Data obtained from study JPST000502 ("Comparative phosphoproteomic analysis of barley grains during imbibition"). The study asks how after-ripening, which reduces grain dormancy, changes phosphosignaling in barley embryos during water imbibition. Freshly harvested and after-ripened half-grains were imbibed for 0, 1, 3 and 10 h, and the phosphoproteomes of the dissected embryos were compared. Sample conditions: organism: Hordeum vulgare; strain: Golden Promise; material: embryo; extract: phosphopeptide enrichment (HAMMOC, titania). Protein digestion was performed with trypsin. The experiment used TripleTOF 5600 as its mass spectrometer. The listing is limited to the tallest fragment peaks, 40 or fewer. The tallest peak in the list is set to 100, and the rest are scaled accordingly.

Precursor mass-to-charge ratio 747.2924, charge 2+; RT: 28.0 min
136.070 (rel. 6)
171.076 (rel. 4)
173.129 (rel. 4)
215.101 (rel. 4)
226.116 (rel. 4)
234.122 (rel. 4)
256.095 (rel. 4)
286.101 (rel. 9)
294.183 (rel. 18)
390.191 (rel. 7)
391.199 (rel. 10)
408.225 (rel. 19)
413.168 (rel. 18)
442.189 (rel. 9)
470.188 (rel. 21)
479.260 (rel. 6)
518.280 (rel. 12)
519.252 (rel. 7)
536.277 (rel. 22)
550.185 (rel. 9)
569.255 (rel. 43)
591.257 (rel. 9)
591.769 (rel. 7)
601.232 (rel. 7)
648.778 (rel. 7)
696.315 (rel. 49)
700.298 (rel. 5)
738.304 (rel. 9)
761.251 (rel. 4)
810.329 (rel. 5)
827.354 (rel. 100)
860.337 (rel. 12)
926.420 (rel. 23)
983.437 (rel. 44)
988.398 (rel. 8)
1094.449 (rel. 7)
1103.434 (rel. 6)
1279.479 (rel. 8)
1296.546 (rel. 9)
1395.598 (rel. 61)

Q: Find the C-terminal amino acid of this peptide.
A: Lysine, symbol K.

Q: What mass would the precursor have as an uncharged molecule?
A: 1492.570 Da. Working: subtract the proton mass 1.00728 from the m/z, then multiply by 2.

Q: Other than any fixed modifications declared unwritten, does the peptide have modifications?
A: Yes, report phosphorylation on S3 and carbamidomethylation on C8.

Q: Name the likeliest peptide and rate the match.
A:
  VDS[Phospho]EGVMC[Carbamidomethyl]GANFK [0.99]

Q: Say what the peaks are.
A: 294.183 = y2; 408.225 = y3; 479.260 = y4; 536.277 = y5; 696.315 = y6; 827.354 = y7; 926.420 = y8; 983.437 = y9; 1279.479 = y11; 215.101 = b2; 391.199 = y3-NH3; 519.252 = y5-NH3; 810.329 = y7-NH3; 591.257 = y11-H3PO4^2; 1296.546 = y12-H3PO4; 648.778 = y12-H3PO4^2; 413.168 = b4-H3PO4; 470.188 = b5-H3PO4; 569.255 = b6-H3PO4; 700.298 = b7-H3PO4; 860.337 = b8-H3PO4; 988.398 = b10-H3PO4

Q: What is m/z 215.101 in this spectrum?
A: Ion b2 is the peak at m/z 215.101: the first 2 residues (VD), charge 1+.